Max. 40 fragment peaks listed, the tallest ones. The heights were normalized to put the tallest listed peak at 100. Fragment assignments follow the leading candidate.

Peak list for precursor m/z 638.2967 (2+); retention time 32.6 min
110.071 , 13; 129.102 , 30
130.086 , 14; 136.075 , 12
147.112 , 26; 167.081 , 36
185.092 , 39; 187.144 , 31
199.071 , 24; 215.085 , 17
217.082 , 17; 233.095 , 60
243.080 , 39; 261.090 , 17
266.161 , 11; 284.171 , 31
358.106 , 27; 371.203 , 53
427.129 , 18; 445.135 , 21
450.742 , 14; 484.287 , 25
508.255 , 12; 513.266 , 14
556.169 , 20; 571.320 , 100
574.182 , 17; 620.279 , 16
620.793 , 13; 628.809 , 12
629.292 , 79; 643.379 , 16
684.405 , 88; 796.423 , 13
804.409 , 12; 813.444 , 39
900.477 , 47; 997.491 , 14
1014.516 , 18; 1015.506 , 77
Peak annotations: 147.112 = y1 +K, 284.171 = y2 +H, 371.203 = y3 +S, 484.287 = y4 +L, 571.320 = y5 +S, 684.405 = y6 +L, 813.444 = y7 +E, 900.477 = y8 +S, 450.742 = y8++, 1015.506 = y9 +N[Deamidated], 508.255 = y9++, 261.090 = b2 +EM, 129.102 = y1-H2O, 130.086 = y1-NH3, 266.161 = y2-H2O, 796.423 = y7-NH3, 997.491 = y9-H2O, 243.080 = b2-H2O, 358.106 = b3-H2O, 445.135 = b4-H2O, 574.182 = b5-H2O, 233.095 = a2, 629.292 = p-H2O++, 199.071 = int. SE-H2O, 217.082 = int. SE, 110.071 = Imm-H
Proposed sequence: EMN[Deamidated]SELSLSHK
Confidence: firm
Modifications: deamidation on N3
Molecular formula: C52H86N14O21S
Precursor mass error: -1.9 ppm
Bond coverage: 9 of 10
Neutral mass: 1274.579 Da
Residues the ladder does not order: E1-M2

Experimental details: Organism: Homo sapiens. Proteolytic enzyme: trypsin. Fragmentation: HCD.